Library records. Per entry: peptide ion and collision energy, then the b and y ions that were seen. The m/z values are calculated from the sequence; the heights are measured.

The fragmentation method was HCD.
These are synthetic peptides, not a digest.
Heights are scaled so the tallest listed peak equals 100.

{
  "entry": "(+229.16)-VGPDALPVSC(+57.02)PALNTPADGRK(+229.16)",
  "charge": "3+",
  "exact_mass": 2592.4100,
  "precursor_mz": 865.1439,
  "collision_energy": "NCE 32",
  "peakList": [
  {"mz": 295.203, "intensity": 100, "ann": "y3++"},
  {"mz": 329.239, "intensity": 38, "ann": "b1"},
  {"mz": 376.276, "intensity": 15, "ann": "y1"},
  {"mz": 386.260, "intensity": 15, "ann": "b2"},
  {"mz": 436.761, "intensity": 15, "ann": "y6++"},
  {"mz": 487.285, "intensity": 8, "ann": "y7++"},
  {"mz": 589.398, "intensity": 31, "ann": "y3"},
  {"mz": 598.340, "intensity": 69, "ann": "b4"},
  {"mz": 600.849, "intensity": 8, "ann": "y9++"},
  {"mz": 669.377, "intensity": 38, "ann": "b5"},
  {"mz": 684.893, "intensity": 38, "ann": "y11++"},
  {"mz": 764.909, "intensity": 15, "ann": "y12++"},
  {"mz": 782.461, "intensity": 100, "ann": "b6"},
  {"mz": 808.425, "intensity": 15, "ann": "y13++"},
  {"mz": 872.515, "intensity": 31, "ann": "y6"},
  {"mz": 906.485, "intensity": 62, "ann": "y15++"},
  {"mz": 973.563, "intensity": 8, "ann": "y7"},
  {"mz": 978.582, "intensity": 15, "ann": "b8"},
  {"mz": 998.546, "intensity": 23, "ann": "y17++"},
  {"mz": 1065.614, "intensity": 8, "ann": "b9"},
  {"mz": 1087.606, "intensity": 23, "ann": "y8"},
  {"mz": 1133.097, "intensity": 15, "ann": "y20++"},
  {"mz": 1200.690, "intensity": 8, "ann": "y9"},
  {"mz": 1225.645, "intensity": 15, "ann": "b10"},
  {"mz": 1368.780, "intensity": 23, "ann": "y11"}
]
}

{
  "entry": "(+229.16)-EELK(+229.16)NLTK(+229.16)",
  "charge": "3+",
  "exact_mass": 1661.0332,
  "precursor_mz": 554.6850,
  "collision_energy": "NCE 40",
  "peakList": [
  {"mz": 359.213, "intensity": 64, "ann": "b1"},
  {"mz": 376.276, "intensity": 100, "ann": "y1"},
  {"mz": 477.323, "intensity": 89, "ann": "y2"},
  {"mz": 479.802, "intensity": 38, "ann": "b4++"},
  {"mz": 488.255, "intensity": 98, "ann": "b2"},
  {"mz": 531.358, "intensity": 32, "ann": "y5++"},
  {"mz": 536.824, "intensity": 77, "ann": "b5++"},
  {"mz": 587.900, "intensity": 54, "ann": "y6++"},
  {"mz": 590.407, "intensity": 51, "ann": "y3"},
  {"mz": 593.366, "intensity": 48, "ann": "b6++"},
  {"mz": 601.339, "intensity": 76, "ann": "b3"},
  {"mz": 643.890, "intensity": 25, "ann": "b7++"},
  {"mz": 652.421, "intensity": 50, "ann": "y7++"},
  {"mz": 704.450, "intensity": 78, "ann": "y4"},
  {"mz": 958.597, "intensity": 6, "ann": "b4"},
  {"mz": 1061.708, "intensity": 5, "ann": "y5"},
  {"mz": 1072.640, "intensity": 13, "ann": "b5"}
]
}

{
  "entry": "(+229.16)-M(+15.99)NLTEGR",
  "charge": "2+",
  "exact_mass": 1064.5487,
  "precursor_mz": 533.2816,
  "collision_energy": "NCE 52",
  "peakList": [
  {"mz": 175.119, "intensity": 63, "ann": "y1"},
  {"mz": 232.140, "intensity": 100, "ann": "y2"},
  {"mz": 361.183, "intensity": 18, "ann": "y3"},
  {"mz": 377.206, "intensity": 4, "ann": "b1"},
  {"mz": 462.231, "intensity": 11, "ann": "y4"},
  {"mz": 491.249, "intensity": 11, "ann": "b2"},
  {"mz": 575.315, "intensity": 10, "ann": "y5"},
  {"mz": 689.358, "intensity": 21, "ann": "y6"}
]
}

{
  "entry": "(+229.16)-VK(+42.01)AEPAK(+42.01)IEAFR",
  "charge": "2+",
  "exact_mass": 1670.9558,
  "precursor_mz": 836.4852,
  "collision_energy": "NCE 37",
  "peakList": [
  {"mz": 175.119, "intensity": 80, "ann": "y1"},
  {"mz": 322.187, "intensity": 12, "ann": "y2"},
  {"mz": 329.239, "intensity": 100, "ann": "b1"},
  {"mz": 393.224, "intensity": 64, "ann": "y3"},
  {"mz": 499.344, "intensity": 84, "ann": "b2"},
  {"mz": 519.313, "intensity": 8, "ann": "b7++"},
  {"mz": 522.267, "intensity": 13, "ann": "y4"},
  {"mz": 570.381, "intensity": 53, "ann": "b3"},
  {"mz": 635.351, "intensity": 10, "ann": "y5"},
  {"mz": 699.424, "intensity": 85, "ann": "b4"},
  {"mz": 796.477, "intensity": 6, "ann": "b5"},
  {"mz": 805.457, "intensity": 9, "ann": "y6"},
  {"mz": 867.514, "intensity": 22, "ann": "b6"},
  {"mz": 876.494, "intensity": 3, "ann": "y7"},
  {"mz": 973.547, "intensity": 62, "ann": "y8"},
  {"mz": 1037.619, "intensity": 22, "ann": "b7"},
  {"mz": 1102.589, "intensity": 7, "ann": "y9"},
  {"mz": 1150.703, "intensity": 4, "ann": "b8"},
  {"mz": 1173.626, "intensity": 17, "ann": "y10"},
  {"mz": 1279.746, "intensity": 3, "ann": "b9"},
  {"mz": 1343.732, "intensity": 13, "ann": "y11"}
]
}

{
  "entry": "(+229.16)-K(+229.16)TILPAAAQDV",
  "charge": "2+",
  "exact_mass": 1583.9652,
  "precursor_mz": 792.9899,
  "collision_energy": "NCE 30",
  "peakList": [
  {"mz": 118.086, "intensity": 5, "ann": "y1"},
  {"mz": 233.113, "intensity": 5, "ann": "y2"},
  {"mz": 361.172, "intensity": 14, "ann": "y3"},
  {"mz": 432.209, "intensity": 4, "ann": "y4"},
  {"mz": 503.246, "intensity": 3, "ann": "y5"},
  {"mz": 506.352, "intensity": 7, "ann": "b5++"},
  {"mz": 541.871, "intensity": 43, "ann": "b6++"},
  {"mz": 577.389, "intensity": 79, "ann": "b7++"},
  {"mz": 587.428, "intensity": 6, "ann": "b1"},
  {"mz": 612.908, "intensity": 78, "ann": "b8++"},
  {"mz": 671.336, "intensity": 25, "ann": "y7"},
  {"mz": 676.937, "intensity": 64, "ann": "b9++"},
  {"mz": 688.476, "intensity": 4, "ann": "b2"},
  {"mz": 734.450, "intensity": 100, "ann": "b10++"},
  {"mz": 801.560, "intensity": 14, "ann": "b3"},
  {"mz": 914.644, "intensity": 38, "ann": "b4"},
  {"mz": 1082.734, "intensity": 7, "ann": "b6"},
  {"mz": 1153.771, "intensity": 11, "ann": "b7"},
  {"mz": 1224.808, "intensity": 13, "ann": "b8"}
]
}

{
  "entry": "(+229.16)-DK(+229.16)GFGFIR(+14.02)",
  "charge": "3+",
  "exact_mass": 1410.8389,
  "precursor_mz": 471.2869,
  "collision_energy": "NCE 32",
  "peakList": [
  {"mz": 189.135, "intensity": 100, "ann": "y1"},
  {"mz": 302.219, "intensity": 3, "ann": "y2"},
  {"mz": 345.197, "intensity": 24, "ann": "b1"},
  {"mz": 351.731, "intensity": 9, "ann": "b2++"},
  {"mz": 380.242, "intensity": 7, "ann": "b3++"},
  {"mz": 449.287, "intensity": 2, "ann": "y3"},
  {"mz": 453.776, "intensity": 9, "ann": "b4++"},
  {"mz": 482.287, "intensity": 46, "ann": "b5++"},
  {"mz": 506.309, "intensity": 9, "ann": "y4"},
  {"mz": 534.332, "intensity": 28, "ann": "y7++"},
  {"mz": 555.821, "intensity": 68, "ann": "b6++"},
  {"mz": 612.363, "intensity": 24, "ann": "b7++"},
  {"mz": 653.377, "intensity": 3, "ann": "y5"},
  {"mz": 710.398, "intensity": 6, "ann": "y6"},
  {"mz": 1110.635, "intensity": 2, "ann": "b6"}
]
}

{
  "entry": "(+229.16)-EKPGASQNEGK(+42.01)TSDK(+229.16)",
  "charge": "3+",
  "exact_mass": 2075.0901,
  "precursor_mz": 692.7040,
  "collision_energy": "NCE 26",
  "peakList": [
  {"mz": 376.276, "intensity": 24, "ann": "y1"},
  {"mz": 425.248, "intensity": 10, "ann": "y5++"},
  {"mz": 487.308, "intensity": 73, "ann": "b2"},
  {"mz": 491.303, "intensity": 21, "ann": "y2"},
  {"mz": 521.280, "intensity": 13, "ann": "b8++"},
  {"mz": 575.301, "intensity": 7, "ann": "y8++"},
  {"mz": 578.335, "intensity": 63, "ann": "y3"},
  {"mz": 585.801, "intensity": 29, "ann": "b9++"},
  {"mz": 639.330, "intensity": 6, "ann": "y9++"},
  {"mz": 679.382, "intensity": 100, "ann": "y4"},
  {"mz": 699.365, "intensity": 27, "ann": "b11++"},
  {"mz": 712.419, "intensity": 17, "ann": "b5"},
  {"mz": 749.889, "intensity": 13, "ann": "b12++"},
  {"mz": 795.402, "intensity": 36, "ann": "y13++"},
  {"mz": 849.488, "intensity": 13, "ann": "y5"},
  {"mz": 906.509, "intensity": 39, "ann": "y6"},
  {"mz": 1035.552, "intensity": 8, "ann": "y7"},
  {"mz": 1149.595, "intensity": 9, "ann": "y8"}
]
}

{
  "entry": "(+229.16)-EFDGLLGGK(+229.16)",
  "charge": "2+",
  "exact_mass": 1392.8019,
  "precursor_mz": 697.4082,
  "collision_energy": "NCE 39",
  "peakList": [
  {"mz": 359.213, "intensity": 61, "ann": "b1"},
  {"mz": 376.276, "intensity": 19, "ann": "y1"},
  {"mz": 433.297, "intensity": 23, "ann": "y2"},
  {"mz": 490.319, "intensity": 68, "ann": "y3"},
  {"mz": 506.281, "intensity": 17, "ann": "b2"},
  {"mz": 603.403, "intensity": 46, "ann": "y4"},
  {"mz": 621.308, "intensity": 100, "ann": "b3"},
  {"mz": 678.330, "intensity": 32, "ann": "b4"},
  {"mz": 716.487, "intensity": 9, "ann": "y5"},
  {"mz": 773.508, "intensity": 72, "ann": "y6"},
  {"mz": 791.414, "intensity": 42, "ann": "b5"},
  {"mz": 888.535, "intensity": 14, "ann": "y7"},
  {"mz": 904.498, "intensity": 20, "ann": "b6"},
  {"mz": 961.519, "intensity": 9, "ann": "b7"},
  {"mz": 1018.541, "intensity": 5, "ann": "b8"},
  {"mz": 1035.604, "intensity": 17, "ann": "y8"}
]
}

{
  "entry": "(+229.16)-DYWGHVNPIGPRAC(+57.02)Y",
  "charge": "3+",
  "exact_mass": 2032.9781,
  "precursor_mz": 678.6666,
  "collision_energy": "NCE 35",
  "peakList": [
  {"mz": 182.081, "intensity": 3, "ann": "y1"},
  {"mz": 342.112, "intensity": 2, "ann": "y2"},
  {"mz": 345.197, "intensity": 12, "ann": "b1"},
  {"mz": 444.714, "intensity": 76, "ann": "b5++"},
  {"mz": 467.234, "intensity": 5, "ann": "y8++"},
  {"mz": 494.248, "intensity": 11, "ann": "b6++"},
  {"mz": 508.260, "intensity": 12, "ann": "b2"},
  {"mz": 551.269, "intensity": 28, "ann": "b7++"},
  {"mz": 599.796, "intensity": 4, "ann": "b8++"},
  {"mz": 666.303, "intensity": 8, "ann": "y5"},
  {"mz": 694.340, "intensity": 15, "ann": "b3"},
  {"mz": 723.324, "intensity": 29, "ann": "y6"},
  {"mz": 751.361, "intensity": 100, "ann": "b4"},
  {"mz": 836.408, "intensity": 8, "ann": "y7"},
  {"mz": 888.420, "intensity": 12, "ann": "b5"},
  {"mz": 933.461, "intensity": 51, "ann": "y8"},
  {"mz": 987.489, "intensity": 2, "ann": "b6"},
  {"mz": 1047.504, "intensity": 31, "ann": "y9"},
  {"mz": 1101.531, "intensity": 2, "ann": "b7"},
  {"mz": 1146.572, "intensity": 9, "ann": "y10"}
]
}